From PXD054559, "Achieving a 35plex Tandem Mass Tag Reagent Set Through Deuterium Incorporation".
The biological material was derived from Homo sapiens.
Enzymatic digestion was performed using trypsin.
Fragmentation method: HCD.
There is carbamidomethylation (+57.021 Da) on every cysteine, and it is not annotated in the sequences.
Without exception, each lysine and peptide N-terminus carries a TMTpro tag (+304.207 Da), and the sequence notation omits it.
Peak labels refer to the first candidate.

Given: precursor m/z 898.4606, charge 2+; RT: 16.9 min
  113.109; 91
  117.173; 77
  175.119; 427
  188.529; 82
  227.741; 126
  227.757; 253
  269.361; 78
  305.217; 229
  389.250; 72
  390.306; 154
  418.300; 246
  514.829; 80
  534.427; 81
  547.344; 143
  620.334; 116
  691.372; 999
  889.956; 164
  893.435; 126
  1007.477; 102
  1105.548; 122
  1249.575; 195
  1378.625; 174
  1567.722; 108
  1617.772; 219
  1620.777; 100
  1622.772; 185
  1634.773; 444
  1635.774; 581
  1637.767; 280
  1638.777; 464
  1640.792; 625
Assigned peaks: [(175.119, "y1"), (389.250, "y3"), (620.334, "y6"), (691.372, "y7"), (893.435, "y9"), (1007.477, "y10"), (1249.575, "y12"), (1378.625, "y13"), (418.300, "b1"), (547.344, "b2"), (1105.548, "b7"), (390.306, "a1"), (889.956, "prec-NH3++"), (305.217, "whole tag")]
Matches:
  IENQNSDAGSSTIR [0.99]
Mods: only the fixed ones
Calculated mass: 1794.9033 Da
Cleavages seen: 8 of 13
Observed mass: 1794.907 Da
Order taken from the database: N3-Q4, S6-D7, G9-S11, T12-I13